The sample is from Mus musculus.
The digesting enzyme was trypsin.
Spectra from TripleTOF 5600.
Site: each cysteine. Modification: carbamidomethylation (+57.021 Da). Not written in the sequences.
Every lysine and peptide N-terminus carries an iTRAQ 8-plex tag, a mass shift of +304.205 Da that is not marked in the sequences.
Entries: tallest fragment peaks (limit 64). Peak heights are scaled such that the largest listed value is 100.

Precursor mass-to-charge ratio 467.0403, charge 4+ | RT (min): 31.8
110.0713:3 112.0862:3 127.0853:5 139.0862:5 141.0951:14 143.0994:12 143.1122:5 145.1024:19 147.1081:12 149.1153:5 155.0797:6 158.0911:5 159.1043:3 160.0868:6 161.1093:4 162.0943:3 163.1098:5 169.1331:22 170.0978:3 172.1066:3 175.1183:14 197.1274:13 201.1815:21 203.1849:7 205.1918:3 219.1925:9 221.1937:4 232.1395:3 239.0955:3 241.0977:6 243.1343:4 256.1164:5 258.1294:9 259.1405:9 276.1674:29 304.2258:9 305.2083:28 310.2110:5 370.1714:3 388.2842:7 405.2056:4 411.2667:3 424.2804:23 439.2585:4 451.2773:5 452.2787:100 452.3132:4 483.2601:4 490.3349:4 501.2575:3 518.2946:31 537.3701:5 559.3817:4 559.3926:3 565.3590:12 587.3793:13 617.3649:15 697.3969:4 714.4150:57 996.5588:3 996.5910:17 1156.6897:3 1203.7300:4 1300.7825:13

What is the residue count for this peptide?
Its length is 11 residues.

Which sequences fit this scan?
{"FIPGKPVLETR": "secure"}

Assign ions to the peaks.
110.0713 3 ?
112.0862 3 R-17 immonium
127.0853 5 internal-PG-28
139.0862 5 ?
141.0951 14 ?
143.0994 12 ?
143.1122 5 ?
145.1024 19 ?
147.1081 12 ?
149.1153 5 ?
155.0797 6 internal-PG
158.0911 5 y1-17
159.1043 3 ?
160.0868 6 ?
161.1093 4 ?
162.0943 3 ?
163.1098 5 ?
169.1331 22 internal-PV-28
170.0978 3 ?
172.1066 3 ?
175.1183 14 y1
197.1274 13 internal-PV
201.1815 21 ?
203.1849 7 ?
205.1918 3 ?
219.1925 9 ?
221.1937 4 ?
232.1395 3 ?
239.0955 3 ?
241.0977 6 ?
243.1343 4 internal-LE
256.1164 5 ?
258.1294 9 ?
259.1405 9 y2-17
276.1674 29 y2
304.2258 9 ?
305.2083 28 ?
310.2110 5 internal-PVL
370.1714 3 ?
388.2842 7 ?
405.2056 4 y3
411.2667 3 ?
424.2804 23 a1
439.2585 4 ?
451.2773 5 ?
452.2787 100 b1
452.3132 4 ?
483.2601 4 ?
490.3349 4 ?
501.2575 3 y4-17
518.2946 31 y4
537.3701 5 a2
559.3817 4 ?
559.3926 3 ?
565.3590 12 b2
587.3793 13 internal-PGK
617.3649 15 y5
697.3969 4 y6-17
714.4150 57 y6
996.5588 3 ?
996.5910 17 ?
1156.6897 3 ?
1203.7300 4 y8
1300.7825 13 y9

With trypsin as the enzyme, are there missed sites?
The peptide contains none.

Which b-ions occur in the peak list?
b1 and b2.